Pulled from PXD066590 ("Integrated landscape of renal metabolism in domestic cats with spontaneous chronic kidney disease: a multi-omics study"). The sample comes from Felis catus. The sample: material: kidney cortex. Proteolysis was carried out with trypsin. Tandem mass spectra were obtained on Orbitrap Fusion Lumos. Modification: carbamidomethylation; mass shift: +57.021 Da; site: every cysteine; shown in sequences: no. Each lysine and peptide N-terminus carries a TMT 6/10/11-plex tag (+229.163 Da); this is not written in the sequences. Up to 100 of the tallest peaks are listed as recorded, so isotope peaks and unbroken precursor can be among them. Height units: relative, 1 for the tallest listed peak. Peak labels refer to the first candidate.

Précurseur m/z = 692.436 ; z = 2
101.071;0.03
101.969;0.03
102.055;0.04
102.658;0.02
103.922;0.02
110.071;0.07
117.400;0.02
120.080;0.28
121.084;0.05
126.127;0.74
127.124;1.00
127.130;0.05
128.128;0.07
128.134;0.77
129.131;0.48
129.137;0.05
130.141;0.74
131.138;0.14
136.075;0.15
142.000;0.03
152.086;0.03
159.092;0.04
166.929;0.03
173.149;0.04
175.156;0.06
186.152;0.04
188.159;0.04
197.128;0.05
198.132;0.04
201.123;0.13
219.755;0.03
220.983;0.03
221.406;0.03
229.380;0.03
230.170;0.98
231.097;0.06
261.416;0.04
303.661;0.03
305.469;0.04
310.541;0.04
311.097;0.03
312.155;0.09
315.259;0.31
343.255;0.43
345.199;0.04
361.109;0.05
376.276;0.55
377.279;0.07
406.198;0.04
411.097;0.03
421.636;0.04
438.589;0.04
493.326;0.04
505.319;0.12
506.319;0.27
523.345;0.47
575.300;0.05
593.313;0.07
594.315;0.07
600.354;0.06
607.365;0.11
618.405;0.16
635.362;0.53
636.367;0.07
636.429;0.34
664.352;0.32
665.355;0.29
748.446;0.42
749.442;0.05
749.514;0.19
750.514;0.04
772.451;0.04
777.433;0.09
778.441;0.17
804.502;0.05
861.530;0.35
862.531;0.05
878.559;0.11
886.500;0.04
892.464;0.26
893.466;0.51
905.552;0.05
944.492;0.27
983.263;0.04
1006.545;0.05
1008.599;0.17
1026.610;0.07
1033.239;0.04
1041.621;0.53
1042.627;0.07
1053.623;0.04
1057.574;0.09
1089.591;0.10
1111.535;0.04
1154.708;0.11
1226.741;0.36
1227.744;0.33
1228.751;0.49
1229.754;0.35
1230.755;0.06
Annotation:
| m/z | ion |
|---|---|
| 376.276 | y1 +K |
| 523.345 | y2 +F |
| 636.429 | y3 +L |
| 749.514 | y4 +L |
| 878.559 | y5 +E |
| 1041.621 | y6 +Y |
| 343.255 | b1 +I |
| 506.319 | b2 +Y |
| 635.362 | b3 +E |
| 748.446 | b4 +L |
| 861.530 | b5 +L |
| 1008.599 | b6 +F |
| 315.259 | a1 |
| 607.365 | a3 |
| 406.198 | internal YEL |
| 102.055 | imm E |
| 120.080 | imm F |
| 136.075 | imm Y |
| 230.170 | cleaved tag |
| 126.127 | tag reporter |
| 127.124 | tag reporter |
| 127.130 | tag reporter |
| 128.128 | tag reporter |
| 128.134 | tag reporter |
| 129.131 | tag reporter |
| 129.137 | tag reporter |
| 130.141 | tag reporter |
| 131.138 | tag reporter |
| 121.084 | imm F M+1 |
| 377.279 | y1 M+1 |
| 636.367 | b3 M+1 |
| 750.514 | y4 M+1 |
| 862.531 | b5 M+1 |
| 1042.627 | y6 M+1 |
Peptide candidates:
#1 IYELLFK	very strong
Modified residues: only the fixed ones
Formula: C63[13C]8H112N10[15N]2O15
Monoisotopic mass: 1382.8579 Da
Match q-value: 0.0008
From protein: Small ribosomal subunit protein eS10 (A0ABI8ABG1)
Stretches of unproven order: none